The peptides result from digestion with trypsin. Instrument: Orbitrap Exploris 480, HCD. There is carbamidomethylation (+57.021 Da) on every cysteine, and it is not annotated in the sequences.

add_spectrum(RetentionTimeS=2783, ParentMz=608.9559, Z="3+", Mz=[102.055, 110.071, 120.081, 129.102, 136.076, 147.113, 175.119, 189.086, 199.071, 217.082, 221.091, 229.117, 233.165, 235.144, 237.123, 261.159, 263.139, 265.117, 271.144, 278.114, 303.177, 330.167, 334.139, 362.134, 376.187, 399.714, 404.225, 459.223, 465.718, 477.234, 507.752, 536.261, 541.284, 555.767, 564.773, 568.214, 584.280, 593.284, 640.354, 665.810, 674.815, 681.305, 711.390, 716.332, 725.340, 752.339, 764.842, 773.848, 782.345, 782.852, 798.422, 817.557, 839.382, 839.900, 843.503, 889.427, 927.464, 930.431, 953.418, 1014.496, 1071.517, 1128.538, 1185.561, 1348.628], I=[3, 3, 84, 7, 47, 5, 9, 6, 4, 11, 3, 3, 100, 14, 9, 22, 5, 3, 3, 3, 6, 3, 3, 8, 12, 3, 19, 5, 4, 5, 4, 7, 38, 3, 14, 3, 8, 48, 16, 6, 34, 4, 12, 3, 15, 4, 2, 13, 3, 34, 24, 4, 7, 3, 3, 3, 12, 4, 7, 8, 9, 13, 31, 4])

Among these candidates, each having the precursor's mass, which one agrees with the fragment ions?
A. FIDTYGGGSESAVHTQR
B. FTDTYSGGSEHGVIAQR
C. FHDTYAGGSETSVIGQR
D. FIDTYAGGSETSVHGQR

A, peptide FIDTYGGGSESAVHTQR.

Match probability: 0.99
What each peak is:
E immonium 102.055
H immonium 110.071
F immonium 120.081
Y immonium 136.076
y(1) 175.119
internal DT-CO 189.086
internal DT-H2O 199.071
internal DT 217.082
internal YG 221.091
internal ID 229.117
a(2) 233.165
internal TY-CO 237.123
b(2) 261.159
internal TY 265.117
y(4)++ 271.144
internal YGG 278.114
y(2) 303.177
internal IDT 330.167
b(3) 376.187
y(7)++ 399.714
y(3) 404.225
b(4)-H2O 459.223
b(4) 477.234
y(9)++ 507.752
y(10)++ 536.261
y(4) 541.284
y(11)-H2O++ 555.767
y(11)++ 564.773
y(12)-H2O++ 584.280
y(12)++ 593.284
y(5) 640.354
y(13)-H2O++ 665.810
y(13)++ 674.815
y(6) 711.390
y(14)-H2O++ 716.332
y(14)++ 725.340
y(15)-H2O++ 773.848
y(15)++ 782.852
y(7) 798.422
y(8) 927.464
y(9) 1014.496
y(10) 1071.517
y(11) 1128.538
y(12) 1185.561
y(13) 1348.628